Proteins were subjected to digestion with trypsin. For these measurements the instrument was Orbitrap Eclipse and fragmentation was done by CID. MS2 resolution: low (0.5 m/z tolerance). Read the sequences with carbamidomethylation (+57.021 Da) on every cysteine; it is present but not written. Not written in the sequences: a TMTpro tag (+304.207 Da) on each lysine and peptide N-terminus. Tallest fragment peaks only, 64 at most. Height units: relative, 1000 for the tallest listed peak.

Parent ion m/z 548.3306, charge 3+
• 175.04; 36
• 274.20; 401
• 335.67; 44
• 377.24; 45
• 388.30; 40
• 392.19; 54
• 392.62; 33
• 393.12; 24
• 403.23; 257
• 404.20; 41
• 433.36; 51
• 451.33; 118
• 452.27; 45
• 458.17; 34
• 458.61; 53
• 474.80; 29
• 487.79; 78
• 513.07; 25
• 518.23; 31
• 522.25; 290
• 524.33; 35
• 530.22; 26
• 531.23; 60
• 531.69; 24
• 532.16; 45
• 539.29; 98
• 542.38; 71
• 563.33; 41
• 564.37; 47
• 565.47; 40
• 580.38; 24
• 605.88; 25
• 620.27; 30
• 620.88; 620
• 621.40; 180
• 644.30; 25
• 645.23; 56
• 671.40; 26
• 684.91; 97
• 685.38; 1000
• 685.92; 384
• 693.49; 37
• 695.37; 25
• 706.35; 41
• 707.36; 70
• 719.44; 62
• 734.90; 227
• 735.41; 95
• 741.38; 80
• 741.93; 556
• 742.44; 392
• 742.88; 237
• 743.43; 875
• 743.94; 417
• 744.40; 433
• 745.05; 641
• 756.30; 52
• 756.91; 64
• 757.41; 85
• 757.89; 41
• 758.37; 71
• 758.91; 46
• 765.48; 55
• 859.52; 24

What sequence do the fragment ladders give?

With m/z 548.3306 and charge 3+, the precursor has a neutral mass of 1641.970 Da.

We read the y series from the C-terminus, starting from water plus a proton (19.018):
y1 175.04: +156.02 = R
y2 274.20: +99.16 = V
y3 403.23: +129.03 = E
y4 518.23: +115.00 = D
Final y -> MH+: 1124.75 = a stretch that the mass alone does not identify

The b-ion series, read from the N-terminus, with a start of 1.007 (one proton):
b1 433.36: +432.35 = Q with the terminal +304.21
b3 693.49: +260.13 = a gap that fits E + M, or F + L/I, or L/I + M(+15.99), or P + Y (order open)

The complement of y 518.23 lies 432.26 from b 693.49: K(+304.21)

What the steps support is Q[260.13]KDEVR; they leave the rest open.

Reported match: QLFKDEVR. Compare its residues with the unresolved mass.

260.13: LF, 260.152 by calculation
The peptide's calculated mass is 1641.970 Da.

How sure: very high
Fragment annotation:
* 175.04 = y1
* 274.20 = y2
* 403.23 = y3
* 518.23 = y4
* 605.88 = y7^2+
* 433.36 = b1
* 693.49 = b3
* 620.88 = b5^2+
* 685.38 = b6^2+
* 734.90 = b7^2+
* 404.20 = y3 M+1